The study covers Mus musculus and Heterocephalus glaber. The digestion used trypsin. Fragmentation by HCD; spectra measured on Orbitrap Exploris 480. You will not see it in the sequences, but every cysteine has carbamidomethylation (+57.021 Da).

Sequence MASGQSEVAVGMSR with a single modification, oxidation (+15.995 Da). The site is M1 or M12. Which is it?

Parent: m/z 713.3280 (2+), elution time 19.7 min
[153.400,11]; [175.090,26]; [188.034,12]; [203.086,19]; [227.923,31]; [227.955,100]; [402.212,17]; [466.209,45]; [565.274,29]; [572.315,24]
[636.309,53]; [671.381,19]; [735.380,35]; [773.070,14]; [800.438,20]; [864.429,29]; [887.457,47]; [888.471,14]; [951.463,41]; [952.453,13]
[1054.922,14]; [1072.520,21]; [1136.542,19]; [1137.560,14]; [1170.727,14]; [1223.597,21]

The modification lies on M12, hence MASGQSEVAVGM[Oxidation]SR. Looking at y4 at 466.209, y6 at 636.309 and y9 at 951.463, the match is with M12, not with M1.

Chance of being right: 0.99
Fragment assignments: 175.090: a2; 203.086: b2; 402.212: y4-CH4SO; 466.209: y4; 565.274: y5; 572.315: y6-CH4SO; 636.309: y6; 735.380: y7; 864.429: y8; 887.457: y9-CH4SO; 951.463: y9; 1136.542: y11